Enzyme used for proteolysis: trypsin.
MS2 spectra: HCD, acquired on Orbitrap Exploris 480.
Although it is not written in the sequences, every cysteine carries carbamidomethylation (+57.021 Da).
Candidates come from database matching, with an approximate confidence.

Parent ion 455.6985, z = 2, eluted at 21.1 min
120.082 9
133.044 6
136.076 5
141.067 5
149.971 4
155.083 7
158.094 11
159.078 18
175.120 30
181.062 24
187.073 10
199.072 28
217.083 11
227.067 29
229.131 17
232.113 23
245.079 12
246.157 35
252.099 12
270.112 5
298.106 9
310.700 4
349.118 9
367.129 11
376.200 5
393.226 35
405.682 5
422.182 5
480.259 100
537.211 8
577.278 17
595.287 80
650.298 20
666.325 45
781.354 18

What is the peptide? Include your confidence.
EDADSFAR
ID confidence: 0.99

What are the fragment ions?
immonium F: 120.082
y1-NH3: 158.094
internal-DA-CO: 159.078
y1: 175.120
internal-DA: 187.073
a2: 217.083
b2-H2O: 227.067
y2-NH3: 229.131
b2: 245.079
y2: 246.157
b3-H2O: 298.106
y3-NH3: 376.200
y3: 393.226
y4: 480.259
y5-H2O: 577.278
y5: 595.287
y6: 666.325
y7: 781.354

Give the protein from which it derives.
Protein enabled (LOC113505047, A0A7E5WRE6), residues 133 to 140.

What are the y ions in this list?
y1, y2, y3, y4, y5, y6 and y7.